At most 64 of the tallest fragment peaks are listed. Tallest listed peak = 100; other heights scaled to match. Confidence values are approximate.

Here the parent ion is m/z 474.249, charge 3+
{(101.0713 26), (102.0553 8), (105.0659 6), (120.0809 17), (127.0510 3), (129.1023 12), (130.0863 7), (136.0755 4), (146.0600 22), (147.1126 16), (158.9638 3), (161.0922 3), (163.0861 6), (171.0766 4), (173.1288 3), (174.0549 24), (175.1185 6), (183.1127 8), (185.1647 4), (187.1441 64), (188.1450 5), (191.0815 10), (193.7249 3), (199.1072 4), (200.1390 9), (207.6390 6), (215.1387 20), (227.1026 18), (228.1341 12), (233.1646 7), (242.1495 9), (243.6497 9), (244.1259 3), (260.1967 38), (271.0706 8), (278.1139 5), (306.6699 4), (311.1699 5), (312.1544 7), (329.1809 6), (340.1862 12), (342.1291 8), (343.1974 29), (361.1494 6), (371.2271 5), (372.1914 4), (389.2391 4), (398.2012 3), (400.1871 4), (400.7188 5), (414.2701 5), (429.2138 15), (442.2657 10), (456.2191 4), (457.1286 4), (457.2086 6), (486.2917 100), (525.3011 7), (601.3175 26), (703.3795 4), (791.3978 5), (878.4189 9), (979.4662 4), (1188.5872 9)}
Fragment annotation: y_1 +K at 147.1126 | y_2 +I at 260.1967 | y_3 +E at 389.2391 | y_4 +P at 486.2917 | y_4++ at 243.6497 | y_5 +D at 601.3175 | y_6 +W(kyn) at 791.3978 | y_7 +S at 878.4189 | y_8 +T at 979.4662 | b_2 +TL at 215.1387 | b_3 +Q at 343.1974 | b_4 +V at 442.2657 | y_1-H2O at 129.1023 | y_1-NH3 at 130.0863 | y_3-H2O at 371.2271 | y_10-H2O at 1188.5872 | b_5-H2O at 525.3011 | a_2 at 187.1441 | a_4 at 414.2701 | int PE-CO at 199.1072 | int QV-CO at 200.1390 | int PE at 227.1026 | int QV at 228.1341 | int LQ at 242.1495 | int SW(kyn) at 278.1139 | int QVT-H2O at 311.1699 | int QVT at 329.1809 | int PEI at 340.1862 | int DPE at 342.1291 | imm Q at 101.0713 | imm E at 102.0553 | a_2 M+1 at 188.1450
Top hit: TLQVTSW(kyn)DPEIK [90%]
Modified residues: oxidation to kynurenine on W7 | Formula: C63H101N15O22 | Explained intensity: 70% | Bonds covered: 10 of 11 | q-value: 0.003 | Source protein: Putative Surface associated S-layer protein (NCAV_0187, A0A2K5AP30)

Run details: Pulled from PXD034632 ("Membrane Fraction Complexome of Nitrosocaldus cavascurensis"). The sample material stems from Candidatus Nitrosocaldus cavascurensis. Proteins were cut into peptides with trypsin. Acquisition instrument: Q Exactive HF. The peak lists were processed by MaxQuant, which moves fragments of known charge to their 1+ m/z.